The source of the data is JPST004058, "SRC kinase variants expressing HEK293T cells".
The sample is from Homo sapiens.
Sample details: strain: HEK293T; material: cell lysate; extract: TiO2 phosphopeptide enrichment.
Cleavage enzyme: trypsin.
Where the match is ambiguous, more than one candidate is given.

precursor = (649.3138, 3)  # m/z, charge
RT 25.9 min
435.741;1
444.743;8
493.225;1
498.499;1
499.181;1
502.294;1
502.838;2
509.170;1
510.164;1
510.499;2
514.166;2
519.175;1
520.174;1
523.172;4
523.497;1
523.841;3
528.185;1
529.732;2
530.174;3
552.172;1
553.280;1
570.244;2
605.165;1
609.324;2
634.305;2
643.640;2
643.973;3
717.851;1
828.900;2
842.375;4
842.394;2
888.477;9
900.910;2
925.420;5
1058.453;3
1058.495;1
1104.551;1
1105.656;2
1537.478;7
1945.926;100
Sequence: NSGAEAAQLSERTAQEQR (confidence 60%)
Precursor neutral mass: 1944.920 Da
Fragment annotation: y7 = 888.477; y7^2 = 444.743; y9 = 1104.551; y10^2 = 609.324; b9 = 842.394; b11 = 1058.495; y7-H2O^2 = 435.741; parent-NH3^3 = 643.640; parent-NH3^3 isotope = 643.973